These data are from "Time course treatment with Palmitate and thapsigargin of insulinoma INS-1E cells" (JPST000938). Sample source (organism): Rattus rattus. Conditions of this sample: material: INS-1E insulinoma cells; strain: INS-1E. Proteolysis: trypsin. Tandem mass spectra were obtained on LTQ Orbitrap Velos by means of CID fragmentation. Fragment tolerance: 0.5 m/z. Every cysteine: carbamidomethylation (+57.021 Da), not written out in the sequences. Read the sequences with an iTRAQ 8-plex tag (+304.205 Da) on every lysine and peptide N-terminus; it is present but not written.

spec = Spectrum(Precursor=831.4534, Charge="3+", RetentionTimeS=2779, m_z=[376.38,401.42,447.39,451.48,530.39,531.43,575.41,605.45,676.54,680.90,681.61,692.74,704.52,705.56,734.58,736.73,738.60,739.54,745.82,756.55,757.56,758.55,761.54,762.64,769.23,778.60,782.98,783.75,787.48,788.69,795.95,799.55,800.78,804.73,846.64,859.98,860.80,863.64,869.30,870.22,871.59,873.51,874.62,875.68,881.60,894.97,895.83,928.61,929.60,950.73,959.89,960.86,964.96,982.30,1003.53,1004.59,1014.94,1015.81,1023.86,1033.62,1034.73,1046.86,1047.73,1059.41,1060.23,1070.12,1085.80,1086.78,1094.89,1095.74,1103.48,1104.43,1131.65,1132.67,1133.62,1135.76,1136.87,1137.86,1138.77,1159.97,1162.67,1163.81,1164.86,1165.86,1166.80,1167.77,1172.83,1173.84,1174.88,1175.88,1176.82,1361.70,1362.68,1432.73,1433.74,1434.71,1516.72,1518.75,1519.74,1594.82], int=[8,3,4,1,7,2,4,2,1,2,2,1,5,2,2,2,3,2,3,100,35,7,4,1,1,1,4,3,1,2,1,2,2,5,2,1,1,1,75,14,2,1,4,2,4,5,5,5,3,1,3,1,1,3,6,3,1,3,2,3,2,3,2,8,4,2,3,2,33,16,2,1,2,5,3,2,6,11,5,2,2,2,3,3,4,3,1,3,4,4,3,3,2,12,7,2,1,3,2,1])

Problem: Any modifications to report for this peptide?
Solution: Nope.

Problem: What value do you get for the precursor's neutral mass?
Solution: It is 2491.338 Da, since (m/z − 1.00728) × 3 gives that value.

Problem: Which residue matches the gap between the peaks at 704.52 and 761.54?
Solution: The observed gap, 57.02, agrees with the residue mass of glycine (G), 57.02.

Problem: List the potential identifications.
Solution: AAQEGLEEKGDPEELLR (99%)

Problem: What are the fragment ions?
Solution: 401.42 y3 +LLR, 530.39 y4 +E, 756.55 y6 +PE, 928.61 y8 +GD, 680.90 y9 2+ +K, 376.38 b1 +A, 447.39 b2 +A, 575.41 b3 +Q, 704.52 b4 +E, 761.54 b5 +G, 874.62 b6 +L, 1132.67 b8 +EE, 782.98 b9 2+ +K, 869.30 b11 2+ +GD, 982.30 b13 2+ +PE, 1046.86 b14 2+ +E, 738.60 y6-H2O, 531.43 y4 isotope, 705.56 b4 isotope, 757.56 y6 isotope, 762.64 b5 isotope, 875.68 b6 isotope, 929.60 y8 isotope, 1133.62 b8 isotope

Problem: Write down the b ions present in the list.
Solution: b1, b2, b3, b4, b5, b6, b8, b9, b11, b13 and b14.

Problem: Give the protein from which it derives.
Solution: Spectrin repeat containing nuclear envelope protein 1 (Syne1, A0ABK0LEP2, Rattus norvegicus), residues 935 to 951 (not unique: other genes encoding it, 2).

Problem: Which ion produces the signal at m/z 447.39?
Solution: Peak at m/z 447.39, assigned b2: the first 2 residues (AA), charge 1+.

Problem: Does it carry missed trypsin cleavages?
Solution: The sequence shows 1: after K9.